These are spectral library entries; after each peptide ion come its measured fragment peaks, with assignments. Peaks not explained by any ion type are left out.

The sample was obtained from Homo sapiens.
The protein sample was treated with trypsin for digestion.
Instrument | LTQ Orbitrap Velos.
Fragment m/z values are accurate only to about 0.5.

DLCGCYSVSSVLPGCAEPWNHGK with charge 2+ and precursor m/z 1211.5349
738.2/1684(y6)  739.1/487(y6+i)  823.1/507(b8-H2O)  841.2/262(b8)
867.2/239(y7)  868.1/162(y7+i)  910.1/408(b9-H2O)  928.2/234(b9)
938.3/407(y8)  1041.2/258(y9)  1045.7/240(y20^2)  1096.2/1202(b11-H2O)
1098.2/715(y10)  1099.2/154(y10+i)  1114.2/301(b11)  1154.1/1150(y22^2)
1177.3/493(y11-H2O)  1178.3/767(y11-NH3)  1179.3/247(y11-NH3+i)  1195.3/9999(y11)
1196.3/3654(y11+i)  1227.3/710(b12)  1228.3/191(b12+i)  1290.4/229(y12-H2O)
1291.3/315(y12-NH3)  1292.4/169(y12-NH3+i)  1308.4/3278(y12)  1309.4/1753(y12+i)
1407.4/632(y13)  1408.4/146(y13+i)  1494.5/750(y14)  1495.5/242(y14+i)
1581.5/1587(y15)  1582.5/770(y15+i)  1684.5/416(b17)  1685.4/166(b17+i)
1767.6/336(y17)  1768.6/225(y17+i)
Match probability: 99%